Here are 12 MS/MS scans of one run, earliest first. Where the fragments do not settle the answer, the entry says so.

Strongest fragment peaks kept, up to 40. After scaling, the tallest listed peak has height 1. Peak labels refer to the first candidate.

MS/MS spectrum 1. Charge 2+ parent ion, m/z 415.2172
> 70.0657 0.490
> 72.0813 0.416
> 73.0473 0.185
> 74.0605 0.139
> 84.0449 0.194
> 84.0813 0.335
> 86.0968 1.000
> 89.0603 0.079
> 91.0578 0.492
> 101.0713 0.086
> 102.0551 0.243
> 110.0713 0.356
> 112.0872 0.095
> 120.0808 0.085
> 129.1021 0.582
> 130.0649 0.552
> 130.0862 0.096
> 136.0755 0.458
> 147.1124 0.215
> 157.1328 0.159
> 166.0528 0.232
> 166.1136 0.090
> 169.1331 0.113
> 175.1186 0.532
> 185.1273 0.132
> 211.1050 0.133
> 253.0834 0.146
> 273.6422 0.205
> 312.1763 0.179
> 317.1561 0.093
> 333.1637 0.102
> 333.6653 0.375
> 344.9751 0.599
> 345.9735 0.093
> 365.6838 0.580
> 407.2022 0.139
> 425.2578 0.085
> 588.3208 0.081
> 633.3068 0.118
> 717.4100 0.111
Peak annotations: {"y1 +R": 175.1186, "y4++ +HFS": 273.6422, "y5 +S": 633.3068, "y5++": 317.1561, "y6++ +P": 365.6838, "a2": 169.1331, "immonium P": 70.0657, "immonium V": 72.0813, "immonium H": 110.0713, "immonium R-NH3": 112.0872, "immonium F": 120.0808}
Candidates:
1. VPSHFSR, probability 0.95
Modified residues: none
Intensity explained: 30%
From protein: Autophagy-related protein 9A (ATG9A, Q7Z3C6)

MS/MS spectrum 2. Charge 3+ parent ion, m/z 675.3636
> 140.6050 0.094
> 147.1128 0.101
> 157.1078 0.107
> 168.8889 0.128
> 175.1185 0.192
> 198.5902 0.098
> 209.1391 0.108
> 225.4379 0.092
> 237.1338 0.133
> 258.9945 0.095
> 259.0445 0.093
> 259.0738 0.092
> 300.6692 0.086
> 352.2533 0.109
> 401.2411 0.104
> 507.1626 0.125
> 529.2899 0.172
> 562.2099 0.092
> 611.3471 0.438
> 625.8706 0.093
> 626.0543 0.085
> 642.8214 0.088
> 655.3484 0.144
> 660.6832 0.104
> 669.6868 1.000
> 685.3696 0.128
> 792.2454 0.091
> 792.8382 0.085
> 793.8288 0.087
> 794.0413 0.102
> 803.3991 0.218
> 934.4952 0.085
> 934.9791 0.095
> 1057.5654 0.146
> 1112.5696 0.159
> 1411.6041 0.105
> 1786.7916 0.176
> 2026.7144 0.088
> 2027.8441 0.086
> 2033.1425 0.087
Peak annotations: {"y1 +R": 175.1185, "y6": 655.3484, "y11++": 611.3471, "y16++": 934.4952, "b6": 803.3991, "b11++": 685.3696, "y1-H2O": 157.1078, "prec-NH3+++": 669.6868}
Candidates:
1. REFIQEPAKNRPGPQTR, probability 0.90
Modified residues: none
Intensity explained: 40%
From protein: Protein arginine N-methyltransferase 5 (PRMT5, O14744)

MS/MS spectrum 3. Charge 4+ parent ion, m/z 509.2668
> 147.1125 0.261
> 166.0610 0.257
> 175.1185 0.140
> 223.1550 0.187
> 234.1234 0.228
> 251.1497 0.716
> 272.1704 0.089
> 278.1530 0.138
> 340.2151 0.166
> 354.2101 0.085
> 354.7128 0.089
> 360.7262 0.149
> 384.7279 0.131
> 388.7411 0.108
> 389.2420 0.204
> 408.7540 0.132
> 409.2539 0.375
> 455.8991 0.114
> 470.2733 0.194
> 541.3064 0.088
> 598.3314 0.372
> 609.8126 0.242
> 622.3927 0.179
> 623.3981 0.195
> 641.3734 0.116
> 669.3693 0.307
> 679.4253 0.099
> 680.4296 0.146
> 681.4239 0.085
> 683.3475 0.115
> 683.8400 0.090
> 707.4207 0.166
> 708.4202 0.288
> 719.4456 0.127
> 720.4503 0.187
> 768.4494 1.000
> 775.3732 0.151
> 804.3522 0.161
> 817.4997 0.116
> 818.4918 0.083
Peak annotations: {"y1 +K": 147.1125, "y2 +M": 278.1530, "y7": 804.3522, "y11++": 609.8126, "y12++ +F": 683.3475, "y12+++": 455.8991, "b4": 470.2733, "b5 +A": 541.3064, "b6 +G": 598.3314, "b7 +A": 669.3693, "a7": 641.3734}
Candidates:
1. RELAAGAFGTKKPNADEMK, probability 0.90
Modified residues: none
Intensity explained: 26%
From protein: Helicase-like transcription factor (HLTF, Q14527)

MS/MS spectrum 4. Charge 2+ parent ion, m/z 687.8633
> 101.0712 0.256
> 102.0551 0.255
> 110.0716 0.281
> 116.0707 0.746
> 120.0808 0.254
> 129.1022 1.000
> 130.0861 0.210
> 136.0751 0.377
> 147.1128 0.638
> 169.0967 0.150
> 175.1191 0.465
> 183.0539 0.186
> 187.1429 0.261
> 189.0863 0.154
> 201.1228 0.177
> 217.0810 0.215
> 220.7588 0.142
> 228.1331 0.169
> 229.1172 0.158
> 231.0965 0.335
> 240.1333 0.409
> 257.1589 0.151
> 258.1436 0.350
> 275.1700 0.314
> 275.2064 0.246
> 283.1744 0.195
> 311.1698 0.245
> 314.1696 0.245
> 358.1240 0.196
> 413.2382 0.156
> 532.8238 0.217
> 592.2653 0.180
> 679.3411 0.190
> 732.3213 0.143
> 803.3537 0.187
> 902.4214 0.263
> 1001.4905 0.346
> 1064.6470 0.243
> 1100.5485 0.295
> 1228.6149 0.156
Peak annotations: {"y1 +K": 147.1128, "y2 +Q": 275.1700, "b8": 902.4214, "b9 +V": 1001.4905, "b10 +V": 1100.5485, "b11 +Q": 1228.6149, "y1-H2O": 129.1022, "y1-NH3": 130.0861, "y2-H2O": 257.1589, "y2-NH3": 258.1436, "immonium Q": 101.0712, "immonium E": 102.0551}
Candidates:
1. TAREDLESVVQK, probability 0.90
Modified residues: none
Intensity explained: 38%
From protein: Rab proteins geranylgeranyltransferase component A 1 (CHM, P24386)

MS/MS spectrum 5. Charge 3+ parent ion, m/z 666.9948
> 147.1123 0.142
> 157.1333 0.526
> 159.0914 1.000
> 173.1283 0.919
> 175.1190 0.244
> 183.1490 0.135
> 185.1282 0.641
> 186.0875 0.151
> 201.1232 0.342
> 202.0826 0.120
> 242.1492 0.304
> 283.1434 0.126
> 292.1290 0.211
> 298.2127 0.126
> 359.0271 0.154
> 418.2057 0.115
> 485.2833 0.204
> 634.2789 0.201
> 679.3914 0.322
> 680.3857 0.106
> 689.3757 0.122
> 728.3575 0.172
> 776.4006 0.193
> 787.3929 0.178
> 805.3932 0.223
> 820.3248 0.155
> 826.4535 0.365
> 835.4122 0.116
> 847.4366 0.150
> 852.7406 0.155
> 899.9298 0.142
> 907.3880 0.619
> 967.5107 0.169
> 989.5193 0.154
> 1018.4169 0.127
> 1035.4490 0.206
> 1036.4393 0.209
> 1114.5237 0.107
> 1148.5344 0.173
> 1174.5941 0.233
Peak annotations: {"y1 +K": 147.1123, "y12++": 728.3575, "y14++ +DV": 835.4122, "y15++ +E": 899.9298, "b2 +SL": 201.1232, "a2": 173.1283}
Candidates:
1. SLEDVTAEYIHKAEHEK, probability 0.90
Modified residues: none
Intensity explained: 18%
From protein: Ankycorbin (RAI14, Q9P0K7)

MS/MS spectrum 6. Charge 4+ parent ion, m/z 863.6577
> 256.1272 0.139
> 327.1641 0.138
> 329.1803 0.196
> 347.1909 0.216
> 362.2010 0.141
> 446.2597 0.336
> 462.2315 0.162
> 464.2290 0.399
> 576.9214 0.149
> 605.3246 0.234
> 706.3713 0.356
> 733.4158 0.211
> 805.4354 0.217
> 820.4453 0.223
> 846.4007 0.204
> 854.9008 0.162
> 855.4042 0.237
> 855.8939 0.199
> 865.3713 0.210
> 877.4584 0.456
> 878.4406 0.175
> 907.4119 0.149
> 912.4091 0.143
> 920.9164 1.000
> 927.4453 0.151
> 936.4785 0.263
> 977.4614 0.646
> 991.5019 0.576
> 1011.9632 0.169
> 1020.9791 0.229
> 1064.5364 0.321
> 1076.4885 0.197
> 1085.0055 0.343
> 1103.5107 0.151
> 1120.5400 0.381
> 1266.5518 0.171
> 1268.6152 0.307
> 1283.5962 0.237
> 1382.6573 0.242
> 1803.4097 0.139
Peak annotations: {"y3 +EAK": 347.1909, "y4 +V": 446.2597, "y7 +STV": 733.4158, "y8 +S": 820.4453, "y9 +G": 877.4584, "y10 +N": 991.5019, "y11 +E": 1120.5400, "y12 +Y": 1283.5962, "b4": 462.2315, "b16++": 920.9164, "b17++ +L": 977.4614, "b18++ +S": 1020.9791, "b19++ +Q": 1085.0055, "y3-H2O": 329.1803, "y11-NH3": 1103.5107, "y23-NH3++": 1266.5518, "b16-NH3++": 912.4091, "b18-H2O++": 1011.9632, "b19-NH3++": 1076.4885, "internal APS": 256.1272}
Candidates:
1. KDFAPSEKHEQADEDLLSQYENGSSTVVEAK, probability 0.90
Modified residues: none
Intensity explained: 58%
From protein: DNA topoisomerase 2-binding protein 1 (TOPBP1, Q92547)

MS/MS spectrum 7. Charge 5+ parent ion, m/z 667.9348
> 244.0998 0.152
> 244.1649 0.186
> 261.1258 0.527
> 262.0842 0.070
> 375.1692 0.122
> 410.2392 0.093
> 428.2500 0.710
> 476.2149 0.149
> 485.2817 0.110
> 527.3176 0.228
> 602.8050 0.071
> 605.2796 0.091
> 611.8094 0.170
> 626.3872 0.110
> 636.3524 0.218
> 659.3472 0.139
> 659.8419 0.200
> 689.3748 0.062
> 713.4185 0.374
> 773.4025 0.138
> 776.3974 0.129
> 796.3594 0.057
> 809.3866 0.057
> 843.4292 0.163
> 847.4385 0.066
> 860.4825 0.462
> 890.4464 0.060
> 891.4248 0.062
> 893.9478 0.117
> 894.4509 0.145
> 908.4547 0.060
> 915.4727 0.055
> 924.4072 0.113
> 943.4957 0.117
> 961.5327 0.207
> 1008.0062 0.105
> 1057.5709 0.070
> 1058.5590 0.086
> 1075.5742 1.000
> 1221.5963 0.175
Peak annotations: {"y6": 773.4025, "y8 +AA": 915.4727, "y12++": 659.3472, "y15++ +PDR": 843.4292, "y16++ +T": 893.9478, "y17++ +V": 943.4957, "y18++ +E": 1008.0062, "y23+++": 847.4385, "b7": 796.3594, "b8 +Q": 924.4072, "y16++ M+1": 894.4509}
Candidates:
1. TVQHQDSQVNALEVTPDRSMIAAAGYQHIR, probability 0.90
Modified residues: none
Intensity explained: 17%
From protein: Target of rapamycin complex subunit LST8 (MLST8, Q9BVC4)
Further peaks fit a co-eluting peptide: IM(+15.99)NTFSVVPSPK, charge 2, m/z 668.35; its peaks: y2 244.1649, b2 261.1258, b3 375.1692, y4 428.2500, b4 476.2149, y5 527.3176, y6 626.3872, y7 713.4185, b7 809.3866, y8 860.4825, b8 908.4547, y9 961.5327, y10 1075.5742

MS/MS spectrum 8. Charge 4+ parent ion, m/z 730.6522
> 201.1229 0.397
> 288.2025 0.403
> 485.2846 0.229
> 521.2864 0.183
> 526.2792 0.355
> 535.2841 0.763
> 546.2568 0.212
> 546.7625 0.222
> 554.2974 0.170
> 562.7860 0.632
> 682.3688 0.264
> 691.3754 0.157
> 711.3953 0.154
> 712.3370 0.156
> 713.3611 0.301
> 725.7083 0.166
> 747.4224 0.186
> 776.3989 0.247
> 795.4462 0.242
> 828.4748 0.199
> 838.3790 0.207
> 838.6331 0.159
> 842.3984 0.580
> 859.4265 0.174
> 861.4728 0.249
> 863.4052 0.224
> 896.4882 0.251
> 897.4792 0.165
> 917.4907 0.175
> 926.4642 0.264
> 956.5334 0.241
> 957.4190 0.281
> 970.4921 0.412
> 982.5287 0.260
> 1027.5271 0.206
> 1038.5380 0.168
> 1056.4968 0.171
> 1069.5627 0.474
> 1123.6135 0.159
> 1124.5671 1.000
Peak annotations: {"y2 +LR": 288.2025, "y4 +EH": 554.2974, "y5 +Q": 682.3688, "y6 +L": 795.4462, "y7 +T": 896.4882, "y9 +NL": 1123.6135, "y12++ +IEK": 747.4224, "y14++ +DL": 861.4728, "y16++ +NQ": 982.5287, "b8": 828.4748, "b9 +Q": 956.5334, "b7-H2O": 711.3953}
Candidates:
1. TAVKELSVQNQDLIEKNLTLQEHLR, probability 0.90
Modified residues: none
Intensity explained: 24%
From protein: Centrosomal protein of 85 kDa (CEP85, Q6P2H3)

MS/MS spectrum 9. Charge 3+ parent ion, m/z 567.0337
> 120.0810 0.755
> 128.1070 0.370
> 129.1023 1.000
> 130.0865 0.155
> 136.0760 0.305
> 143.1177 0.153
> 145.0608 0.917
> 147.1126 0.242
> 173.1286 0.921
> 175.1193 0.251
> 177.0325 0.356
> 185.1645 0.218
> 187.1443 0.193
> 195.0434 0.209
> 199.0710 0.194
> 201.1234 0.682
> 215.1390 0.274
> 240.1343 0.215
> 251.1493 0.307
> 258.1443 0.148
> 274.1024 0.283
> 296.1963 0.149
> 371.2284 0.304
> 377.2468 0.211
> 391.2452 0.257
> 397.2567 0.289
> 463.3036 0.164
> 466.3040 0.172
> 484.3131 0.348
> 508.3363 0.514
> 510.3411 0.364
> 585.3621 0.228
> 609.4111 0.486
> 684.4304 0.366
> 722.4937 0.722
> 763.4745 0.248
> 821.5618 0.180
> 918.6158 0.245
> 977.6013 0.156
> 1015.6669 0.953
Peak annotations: {"y1 +K": 147.1126, "y3 +HL": 397.2567, "y4 +L": 510.3411, "y5 +V": 609.4111, "y6 +L": 722.4937, "y7 +V": 821.5618, "y8 +P": 918.6158, "y9 +P": 1015.6669, "y9++": 508.3363, "b2 +VT": 201.1234, "b6": 684.4304, "b7++ +P": 391.2452, "b9 +PV": 977.6013, "y1-H2O": 129.1023, "y1-NH3": 130.0865, "b3-H2O": 296.1963, "b7-H2O": 763.4745, "a2": 173.1286, "internal TL-CO": 187.1443, "internal TL": 215.1390, "internal EK-H2O": 240.1343, "internal LH": 251.1493, "internal EK": 258.1443, "internal LEK": 371.2284, "internal LVLH": 463.3036, "internal LEKL": 484.3131}
Candidates:
1. VTLEKLPPVLVLHLK, probability 0.99
Modified residues: none
Intensity explained: 68%
From protein: Ubiquitin carboxyl-terminal hydrolase 10 (USP10, Q14694)

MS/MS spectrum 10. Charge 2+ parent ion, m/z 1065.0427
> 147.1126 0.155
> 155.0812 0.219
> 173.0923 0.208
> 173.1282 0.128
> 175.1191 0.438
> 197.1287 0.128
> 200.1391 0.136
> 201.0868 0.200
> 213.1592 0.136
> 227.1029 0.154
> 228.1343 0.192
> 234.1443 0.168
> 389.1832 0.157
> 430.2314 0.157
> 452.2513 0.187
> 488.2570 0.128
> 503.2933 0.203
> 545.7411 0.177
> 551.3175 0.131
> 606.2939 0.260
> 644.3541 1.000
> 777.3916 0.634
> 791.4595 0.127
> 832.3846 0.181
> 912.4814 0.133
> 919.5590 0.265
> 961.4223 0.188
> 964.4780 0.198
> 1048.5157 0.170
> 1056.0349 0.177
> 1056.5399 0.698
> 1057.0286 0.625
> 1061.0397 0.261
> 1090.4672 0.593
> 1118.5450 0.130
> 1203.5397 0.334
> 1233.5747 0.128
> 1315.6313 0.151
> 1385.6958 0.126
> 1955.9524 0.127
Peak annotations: {"y1 +R": 175.1191, "y4 +SIQ": 503.2933, "y11++": 644.3541, "b2 +NL": 228.1343, "y12-NH3": 1385.6958, "a2": 200.1391, "prec-H2O++": 1056.0349, "prec-NH3++": 1056.5399}
Candidates:
1. NLQEEIDALESRVESIQR, probability 0.60

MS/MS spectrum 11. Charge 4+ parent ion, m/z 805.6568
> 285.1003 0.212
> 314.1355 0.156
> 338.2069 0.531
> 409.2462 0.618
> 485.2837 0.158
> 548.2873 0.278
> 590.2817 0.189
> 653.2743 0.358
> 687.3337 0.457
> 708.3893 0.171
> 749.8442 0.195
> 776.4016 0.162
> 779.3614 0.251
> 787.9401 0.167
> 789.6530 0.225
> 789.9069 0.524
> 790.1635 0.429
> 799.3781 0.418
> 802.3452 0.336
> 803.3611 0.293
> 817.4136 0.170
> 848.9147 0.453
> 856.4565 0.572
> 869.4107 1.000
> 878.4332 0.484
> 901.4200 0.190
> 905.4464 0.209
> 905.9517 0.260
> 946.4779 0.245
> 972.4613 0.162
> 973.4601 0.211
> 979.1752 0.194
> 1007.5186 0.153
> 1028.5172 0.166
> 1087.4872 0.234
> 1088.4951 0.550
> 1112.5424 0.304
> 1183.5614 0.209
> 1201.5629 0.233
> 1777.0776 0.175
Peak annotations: {"y7": 869.4107, "y9 +DK": 1112.5424, "y10 +A": 1183.5614, "y21+++": 856.4565, "y25+++": 979.1752, "b2 +HM(+15.99)": 285.1003, "b6": 653.2743, "b12++": 749.8442, "b13++ +V": 799.3781, "b14++ +V": 848.9147, "b15++ +I": 905.4464, "b16-NH3++": 946.4779, "prec-CH4SO++++": 789.6530, "prec-CH4SO++++ M+1": 789.9069, "prec-CH4SO++++ M+2": 790.1635, "b15++ M+1": 905.9517}
Candidates:
1. HM(+15.99)VGPDWRQLFDVVIVQADKPSFFTDR, probability 0.90
Modified residues: oxidation on M2
Intensity explained: 47%
From protein: 5'-nucleotidase domain-containing protein 2 (NT5DC2, Q9H857)

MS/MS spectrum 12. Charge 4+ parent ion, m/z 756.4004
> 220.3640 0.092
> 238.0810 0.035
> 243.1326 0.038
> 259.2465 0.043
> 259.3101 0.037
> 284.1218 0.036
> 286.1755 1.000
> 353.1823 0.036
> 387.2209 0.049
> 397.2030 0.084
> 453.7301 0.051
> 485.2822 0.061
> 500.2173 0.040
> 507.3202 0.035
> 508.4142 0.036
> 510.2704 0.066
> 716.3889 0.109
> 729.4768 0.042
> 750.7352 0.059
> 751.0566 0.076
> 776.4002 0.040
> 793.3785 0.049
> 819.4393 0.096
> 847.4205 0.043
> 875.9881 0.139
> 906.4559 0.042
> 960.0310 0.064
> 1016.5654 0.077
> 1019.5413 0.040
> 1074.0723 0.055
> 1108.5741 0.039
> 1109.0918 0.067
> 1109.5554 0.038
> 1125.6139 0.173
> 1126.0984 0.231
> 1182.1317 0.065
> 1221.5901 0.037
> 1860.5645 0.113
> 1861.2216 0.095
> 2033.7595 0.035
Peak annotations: {"y3 +PGL": 286.1755, "y4 +T": 387.2209, "b7": 793.3785, "b7++": 397.2030, "b8 +I": 906.4559, "b8++": 453.7301, "b9 +L": 1019.5413, "b9++": 510.2704, "b15++": 819.4393, "b16++ +L": 875.9881, "b18++ +PA": 960.0310, "b19++ +L": 1016.5654, "b20++ +D": 1074.0723, "b20+++": 716.3889, "b21++ +C": 1125.6139, "b21+++": 750.7352, "b22++ +L": 1182.1317, "b3-H2O": 284.1218, "internal LE": 243.1326}
Candidates:
1. DSVPKEHILPSLAHLLPALDCLEGSTPGL, probability 0.90
Modified residues: none
Intensity explained: 64%
From protein: Haloacid dehalogenase-like hydrolase domain-containing protein 3 (HDHD3, Q9BSH5)

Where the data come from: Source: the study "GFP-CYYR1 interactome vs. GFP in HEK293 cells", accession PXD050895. Organism(s): Homo sapiens. The sample: strain: HEK293; material: cell lysate; extract: GFP-Trap affinity pull-down. The digest was prepared with trypsin. Fragmentation by HCD; spectra measured on Q Exactive HF-X.